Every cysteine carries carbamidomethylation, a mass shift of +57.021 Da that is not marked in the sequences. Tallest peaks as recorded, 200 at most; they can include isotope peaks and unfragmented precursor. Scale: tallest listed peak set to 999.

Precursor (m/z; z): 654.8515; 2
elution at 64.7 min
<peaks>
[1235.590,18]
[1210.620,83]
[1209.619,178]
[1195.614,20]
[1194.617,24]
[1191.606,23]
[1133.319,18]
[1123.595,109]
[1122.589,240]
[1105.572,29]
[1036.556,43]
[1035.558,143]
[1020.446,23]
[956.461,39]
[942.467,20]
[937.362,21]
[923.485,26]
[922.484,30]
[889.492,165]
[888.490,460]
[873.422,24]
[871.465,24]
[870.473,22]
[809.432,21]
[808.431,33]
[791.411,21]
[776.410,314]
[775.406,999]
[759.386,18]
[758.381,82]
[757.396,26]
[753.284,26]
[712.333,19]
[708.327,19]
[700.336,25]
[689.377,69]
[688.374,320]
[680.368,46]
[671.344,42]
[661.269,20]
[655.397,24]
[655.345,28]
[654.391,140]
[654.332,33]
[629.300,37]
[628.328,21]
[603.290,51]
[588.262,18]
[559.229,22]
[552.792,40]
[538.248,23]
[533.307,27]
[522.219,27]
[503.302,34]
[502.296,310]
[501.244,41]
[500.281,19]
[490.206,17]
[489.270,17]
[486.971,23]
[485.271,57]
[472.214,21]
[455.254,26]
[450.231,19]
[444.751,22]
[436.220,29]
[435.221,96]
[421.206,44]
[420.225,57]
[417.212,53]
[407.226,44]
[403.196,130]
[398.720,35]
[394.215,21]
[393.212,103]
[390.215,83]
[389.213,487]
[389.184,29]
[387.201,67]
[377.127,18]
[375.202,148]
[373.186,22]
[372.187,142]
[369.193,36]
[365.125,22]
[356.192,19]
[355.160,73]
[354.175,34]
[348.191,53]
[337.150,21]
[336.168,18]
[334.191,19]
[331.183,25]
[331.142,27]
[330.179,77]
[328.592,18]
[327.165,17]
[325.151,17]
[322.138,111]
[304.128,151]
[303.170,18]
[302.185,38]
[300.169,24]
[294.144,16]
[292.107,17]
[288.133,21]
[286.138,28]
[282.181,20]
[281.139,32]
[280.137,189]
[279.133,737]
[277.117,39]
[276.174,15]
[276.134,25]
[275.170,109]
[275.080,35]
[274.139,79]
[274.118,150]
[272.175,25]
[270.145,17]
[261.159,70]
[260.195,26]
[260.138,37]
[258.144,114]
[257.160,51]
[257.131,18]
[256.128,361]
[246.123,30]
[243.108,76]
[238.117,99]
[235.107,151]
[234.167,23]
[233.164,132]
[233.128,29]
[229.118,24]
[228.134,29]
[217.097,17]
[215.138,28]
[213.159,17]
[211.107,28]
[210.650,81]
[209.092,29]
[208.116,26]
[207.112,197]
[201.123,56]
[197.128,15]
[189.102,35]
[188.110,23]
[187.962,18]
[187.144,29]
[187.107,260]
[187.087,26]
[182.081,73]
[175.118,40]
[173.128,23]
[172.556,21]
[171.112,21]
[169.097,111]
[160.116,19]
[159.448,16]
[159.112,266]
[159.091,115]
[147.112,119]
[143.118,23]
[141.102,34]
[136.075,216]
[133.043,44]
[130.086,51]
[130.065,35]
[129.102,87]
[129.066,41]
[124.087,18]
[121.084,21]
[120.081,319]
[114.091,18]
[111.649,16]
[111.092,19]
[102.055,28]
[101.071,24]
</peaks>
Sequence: VSSFISWINQK [secure]
Mods: none | Calculated monoisotopic mass: 1307.6874 Da | Precursor mass error: +0.8 ppm | Share of listed intensity explained: 68%
Assigned peaks:
- 101.07: immonium Q
- 120.08: immonium F
- 121.08: immonium F M+1
- 129.10: y(1)-H2O
- 130.09: y(1)-NH3
- 147.11: y(1)
- 159.09: immonium W
- 159.11: a(2)
- 160.12: a(2) M+1
- 169.10: b(2)-H2O
- 173.13: int. IS-CO
- 187.11: b(2)
- 188.11: b(2) M+1
- 201.12: int. IS
- 207.11: int. SF-CO
- 208.12: int. SF-CO M+1
- 217.10: int. SF-H2O
- 228.13: int. IN
- 233.16: int. FI-CO
- 234.17: int. FI-CO M+1
- 235.11: int. SF
- 243.11: int. NQ
- 246.12: int. SW-CO
- 256.13: b(3)-H2O
- 257.13: b(3)-H2O M+1
- 257.16: y(2)-H2O
- 258.14: y(2)-NH3
- 261.16: int. FI
- 272.18: int. WI-CO
- 274.12: int. SW
- 274.14: b(3)
- 275.17: y(2)
- 276.17: y(2) M+1
- 300.17: int. WI
- 304.13: int. SSF-H2O
- 322.14: int. SSF
- 330.18: int. SFI-H2O
- 331.18: int. SFI-H2O M+1
- 348.19: int. SFI
- 356.19: int. INQ
- 369.19: int. ISW-H2O
- 372.19: y(3)-NH3
- 373.19: y(3)-NH3 M+1
- 387.20: int. ISW
- 389.21: y(3)
- 390.22: y(3) M+1
- 393.21: a(4)
- 394.22: a(4) M+1
- 403.20: b(4)-H2O
- 421.21: b(4)
- 435.22: int. SSFI
- 444.75: y(7)²⁺
- 485.27: y(4)-NH3
- 500.28: int. ISWI
- 501.24: int. SWIN
- 502.30: y(4)
- 503.30: y(4) M+1
- 552.79: y(9)-H2O²⁺
- 671.34: y(5)-NH3
- 688.37: y(5)
- 689.38: y(5) M+1
- 757.40: y(6)-H2O
- 758.38: y(6)-NH3
- 759.39: y(6)-NH3 M+1
- 775.41: y(6)
- 776.41: y(6) M+1
- 870.47: y(7)-H2O
- 871.47: y(7)-NH3
- 888.49: y(7)
- 889.49: y(7) M+1
- 1035.56: y(8)
- 1036.56: y(8) M+1
- 1105.57: y(9)-NH3
- 1122.59: y(9)
- 1123.60: y(9) M+1
- 1191.61: y(10)-H2O
- 1209.62: y(10)
- 1210.62: y(10) M+1

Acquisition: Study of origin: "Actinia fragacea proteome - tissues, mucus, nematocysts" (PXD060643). Organism(s): Actinia fragacea. The sample: material: nematocysts; extract: SDT buffer protein extract, trypsin digest. The enzyme used for digestion was trypsin. Note that the instrument was Q Exactive HF.